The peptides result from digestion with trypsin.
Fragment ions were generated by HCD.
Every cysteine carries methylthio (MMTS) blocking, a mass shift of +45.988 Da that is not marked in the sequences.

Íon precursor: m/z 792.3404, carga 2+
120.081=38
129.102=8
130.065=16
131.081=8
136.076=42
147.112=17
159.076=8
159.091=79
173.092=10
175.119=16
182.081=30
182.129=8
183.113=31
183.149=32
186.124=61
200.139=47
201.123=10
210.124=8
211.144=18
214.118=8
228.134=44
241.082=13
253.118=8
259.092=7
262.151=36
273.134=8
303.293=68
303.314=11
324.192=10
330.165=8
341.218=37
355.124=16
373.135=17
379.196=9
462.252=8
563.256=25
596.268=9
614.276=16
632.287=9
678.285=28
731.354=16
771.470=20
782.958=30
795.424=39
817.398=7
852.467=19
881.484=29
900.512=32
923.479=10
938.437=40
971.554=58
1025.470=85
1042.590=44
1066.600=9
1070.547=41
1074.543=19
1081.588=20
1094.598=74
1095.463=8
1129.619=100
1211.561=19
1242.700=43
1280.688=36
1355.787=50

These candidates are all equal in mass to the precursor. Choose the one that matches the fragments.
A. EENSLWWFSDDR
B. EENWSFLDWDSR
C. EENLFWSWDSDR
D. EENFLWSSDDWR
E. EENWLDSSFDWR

B - EENWSFLDWDSR.

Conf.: almost certain
Matched peaks: [(120.081, "Imm-F"), (159.091, "Imm-W"), (175.119, "y1"), (241.082, "b2-H2O"), (259.092, "b2"), (262.151, "y2"), (355.124, "b3-H2O"), (373.135, "b3"), (563.256, "y4"), (678.285, "y5"), (938.437, "y7"), (1025.470, "y8")]
Likely interfering peptide: QVLLSAAEAAEVILR, 2+, precursor 791.96. Ions: b2 228.134, b3 341.218, y7 771.470, y8 900.512, y9 971.554, y10 1042.590, y11 1129.619, y12 1242.700, y13 1355.787